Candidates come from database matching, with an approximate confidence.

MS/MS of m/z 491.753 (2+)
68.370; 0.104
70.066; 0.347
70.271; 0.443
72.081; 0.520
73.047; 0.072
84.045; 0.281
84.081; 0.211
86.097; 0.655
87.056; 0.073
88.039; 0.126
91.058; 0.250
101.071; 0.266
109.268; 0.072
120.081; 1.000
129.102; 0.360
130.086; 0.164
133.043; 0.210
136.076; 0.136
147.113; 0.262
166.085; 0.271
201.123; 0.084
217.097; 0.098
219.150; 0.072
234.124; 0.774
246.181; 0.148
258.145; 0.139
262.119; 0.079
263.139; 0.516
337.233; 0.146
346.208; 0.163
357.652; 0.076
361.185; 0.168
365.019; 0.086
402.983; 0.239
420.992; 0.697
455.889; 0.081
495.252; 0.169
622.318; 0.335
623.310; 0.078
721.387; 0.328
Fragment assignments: 72.081 is imm. V; 84.045 is imm. E-H2O; 84.081 is imm. K-NH3; 87.056 is a(1); 101.071 is imm. Q; 120.081 is imm. F; 129.102 is y(1)-H2O; 130.086 is y(1)-NH3; 147.113 is y(1); 234.124 is a(2); 258.145 is y(2)-NH3; 262.119 is b(2); 346.208 is y(3); 361.185 is b(3); 622.318 is y(5); 721.387 is y(6)
Proposed peptide: NFVFEAQK [98%]
Modifications: none
Intensity explained: 50%
Bonds covered: 4 of 7
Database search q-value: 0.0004
Source protein: DUF4251 domain-containing protein (SAMN05444388_102315, A0A1M5IZ26)
Position in protein: 49-56
Precursor neutral mass: 981.491 Da

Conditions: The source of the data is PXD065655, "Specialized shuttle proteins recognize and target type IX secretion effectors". The biological source of the sample is Flavobacterium johnsoniae. Protease: trypsin. The instrument was Q Exactive Plus. Fragment peaks have been charge-reduced to 1+ wherever their charge could be determined.